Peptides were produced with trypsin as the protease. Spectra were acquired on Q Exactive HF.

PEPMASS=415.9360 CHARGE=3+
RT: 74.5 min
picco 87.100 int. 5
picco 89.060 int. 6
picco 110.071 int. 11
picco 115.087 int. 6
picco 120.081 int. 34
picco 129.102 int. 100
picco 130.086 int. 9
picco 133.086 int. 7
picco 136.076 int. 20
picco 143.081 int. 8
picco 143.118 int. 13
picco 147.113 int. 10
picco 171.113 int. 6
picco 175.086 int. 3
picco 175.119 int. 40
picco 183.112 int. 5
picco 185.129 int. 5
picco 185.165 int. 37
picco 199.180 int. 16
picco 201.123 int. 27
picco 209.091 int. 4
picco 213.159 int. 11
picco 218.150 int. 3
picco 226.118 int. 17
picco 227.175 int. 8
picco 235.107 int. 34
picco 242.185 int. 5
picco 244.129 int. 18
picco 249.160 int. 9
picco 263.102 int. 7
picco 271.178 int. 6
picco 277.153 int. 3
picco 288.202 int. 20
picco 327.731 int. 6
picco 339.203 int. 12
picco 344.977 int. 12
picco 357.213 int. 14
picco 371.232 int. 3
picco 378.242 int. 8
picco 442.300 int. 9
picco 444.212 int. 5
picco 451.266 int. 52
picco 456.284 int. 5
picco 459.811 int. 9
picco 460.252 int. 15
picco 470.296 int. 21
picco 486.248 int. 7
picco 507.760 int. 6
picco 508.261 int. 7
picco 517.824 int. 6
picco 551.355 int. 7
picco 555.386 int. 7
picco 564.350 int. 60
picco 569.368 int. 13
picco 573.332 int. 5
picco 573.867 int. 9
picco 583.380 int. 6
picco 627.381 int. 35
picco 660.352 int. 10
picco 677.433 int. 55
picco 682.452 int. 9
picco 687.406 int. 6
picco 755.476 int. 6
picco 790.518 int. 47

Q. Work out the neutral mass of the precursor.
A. Mass (neutral) 1244.786 Da, computed as (m/z − 1.00728) × 3.

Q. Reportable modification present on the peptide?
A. None.

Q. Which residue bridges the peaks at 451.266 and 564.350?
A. Delta = 113.084; match: leucine or isoleucine (L/I) (residue mass 113.084).

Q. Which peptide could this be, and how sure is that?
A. VLDKLILYLR (prob. 0.99)

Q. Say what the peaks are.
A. 175.119 -> y_1, 288.202 -> y_2, 451.266 -> y_3, 564.350 -> y_4, 677.433 -> y_5, 790.518 -> y_6, 459.811 -> y_7++, 573.867 -> y_9++, 213.159 -> b_2, 456.284 -> b_4, 569.368 -> b_5, 682.452 -> b_6, 271.178 -> y_2-NH3, 551.355 -> b_5-H2O, 185.165 -> a_2, 199.180 -> internal-LI-CO, 227.175 -> internal-LI, 242.185 -> internal-KL, 244.129 -> internal-DK, 249.160 -> internal-LY-CO, 277.153 -> internal-LY, 357.213 -> internal-LDK, 470.296 -> internal-LDKL, 136.076 -> Y immonium

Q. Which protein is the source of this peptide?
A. Serrate RNA effector molecule homolog (A0A7M7GE06), residues 710 to 719; it is shared, with other genes numbering 5.